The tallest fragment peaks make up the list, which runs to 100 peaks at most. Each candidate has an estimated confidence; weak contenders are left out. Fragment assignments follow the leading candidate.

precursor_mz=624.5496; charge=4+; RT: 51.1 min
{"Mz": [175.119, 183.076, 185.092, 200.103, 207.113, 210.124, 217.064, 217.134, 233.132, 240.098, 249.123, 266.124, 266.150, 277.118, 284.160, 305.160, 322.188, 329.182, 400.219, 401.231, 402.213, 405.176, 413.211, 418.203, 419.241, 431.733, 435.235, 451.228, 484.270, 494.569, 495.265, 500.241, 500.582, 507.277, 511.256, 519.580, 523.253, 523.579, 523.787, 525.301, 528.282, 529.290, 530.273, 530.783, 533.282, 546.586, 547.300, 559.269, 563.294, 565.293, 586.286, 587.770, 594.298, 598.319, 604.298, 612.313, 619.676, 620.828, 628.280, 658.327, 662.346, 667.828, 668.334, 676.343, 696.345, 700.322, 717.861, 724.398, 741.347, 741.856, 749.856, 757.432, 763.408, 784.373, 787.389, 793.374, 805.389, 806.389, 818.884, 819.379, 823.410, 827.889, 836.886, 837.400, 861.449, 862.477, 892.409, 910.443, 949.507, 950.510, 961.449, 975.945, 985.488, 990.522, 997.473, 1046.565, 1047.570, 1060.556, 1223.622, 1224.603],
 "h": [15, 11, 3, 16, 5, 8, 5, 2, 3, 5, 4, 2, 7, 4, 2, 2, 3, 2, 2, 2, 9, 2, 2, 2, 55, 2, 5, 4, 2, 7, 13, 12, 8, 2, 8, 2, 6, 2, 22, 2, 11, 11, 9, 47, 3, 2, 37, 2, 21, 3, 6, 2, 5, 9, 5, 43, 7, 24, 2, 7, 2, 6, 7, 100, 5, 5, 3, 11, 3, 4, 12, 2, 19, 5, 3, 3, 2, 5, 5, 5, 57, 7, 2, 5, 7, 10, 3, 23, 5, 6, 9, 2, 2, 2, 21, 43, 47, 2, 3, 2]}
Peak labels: y1 +R = 175.119; y2 +F = 322.188; y3 +P = 419.241; y3(2+) = 210.124; y4 +Q = 547.300; y5 +E = 676.343; y6 +F = 823.410; y7 +S = 910.443; y8 +S = 997.473; b3 +KAE = 329.182; b4 +A = 400.219; b5 +Q = 528.282; b7 +PV = 724.398; b8 +H = 861.449; b9(2+) +Q = 495.265; b10 +A = 1060.556; b10(2+) = 530.783; b11 +Y = 1223.622; b11(2+) = 612.313; b12(3+) +Q = 451.228; b13(2+) +M(ox) = 749.856; b13(3+) = 500.241; b14(2+) +S = 793.374; b15(2+) +S = 836.886; y2-NH3 = 305.160; y3-H2O = 401.231; y3-NH3 = 402.213; y4-H2O = 529.290; y4-NH3 = 530.273; y5-H2O = 658.327; y6-NH3 = 806.389; y10-NH3(2+) = 628.280; y16-NH3(2+) = 975.945; b5-NH3 = 511.256; b12-NH3(2+) = 667.828; b13-NH3(2+) = 741.347; b14-H2O(2+) = 784.373; b15-H2O(2+) = 827.889; int(AQ) = 200.103; int(FE-CO) = 249.123; int(HQ) = 266.124; int(FE) = 277.118; int(FEQ) = 405.176; int(PVHQA) = 533.282; int(PVHQAY) = 696.345; b12-NH3(2+) 13C = 668.334
Ranking: {"KAEAQPVHQAYQM(ox)SSFEQPFR": "99%"}
Chemical formula: C110H163N31O34S | Protein: Zinc finger protein 148 (ZNF148, Q9UQR1) | Location: 714-734 | Protein's organism: Homo sapiens | Order taken from the database: K1-E3, P6-V7

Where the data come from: In terms of species, the sample is from Homo sapiens. Cleaved with trypsin. Peptide fragmentation: HCD.